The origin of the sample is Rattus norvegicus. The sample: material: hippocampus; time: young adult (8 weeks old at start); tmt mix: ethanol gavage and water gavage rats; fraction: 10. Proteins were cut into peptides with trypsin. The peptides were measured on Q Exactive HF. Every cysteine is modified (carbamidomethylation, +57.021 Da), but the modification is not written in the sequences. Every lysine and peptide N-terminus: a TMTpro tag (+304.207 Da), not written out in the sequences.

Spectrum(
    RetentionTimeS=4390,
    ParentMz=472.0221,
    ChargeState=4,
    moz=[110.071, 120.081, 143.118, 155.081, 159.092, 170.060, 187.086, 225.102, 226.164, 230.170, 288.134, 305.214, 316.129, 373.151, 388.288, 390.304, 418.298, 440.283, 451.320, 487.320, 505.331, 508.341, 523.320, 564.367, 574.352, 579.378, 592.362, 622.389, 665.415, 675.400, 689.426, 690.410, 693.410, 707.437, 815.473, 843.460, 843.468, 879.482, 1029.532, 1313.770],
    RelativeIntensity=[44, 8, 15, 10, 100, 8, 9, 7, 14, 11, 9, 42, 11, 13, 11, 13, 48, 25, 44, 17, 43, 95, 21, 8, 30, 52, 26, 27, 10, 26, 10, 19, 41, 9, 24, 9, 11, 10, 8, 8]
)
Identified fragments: {"451.320": "y1", "226.164": "y1^2+", "508.341": "y2", "579.378": "y3", "707.437": "y4", "418.298": "b1", "505.331": "b2", "592.362": "b3", "693.410": "b4", "879.482": "b5", "689.426": "y4-H2O", "690.410": "y4-NH3", "487.320": "b2-H2O", "574.352": "b3-H2O", "675.400": "b4-H2O", "390.304": "a1", "564.367": "a3", "665.415": "a4", "288.134": "int(TW)", "316.129": "int(WE)", "373.151": "int(WEG)", "159.092": "Imm-W", "305.214": "intact tag"}
Proposed peptides:
#1 LSSTWEGIQAGK (very strong, 99%)
Mods: only the fixed ones | Molecular formula: C72[13C]14H139N17[15N]4O25 | Mass error: -0.5 ppm | Bond coverage: 9 of 11 | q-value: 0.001 | Organism: Rattus norvegicus | Residues whose order the peaks leave open: E6-I8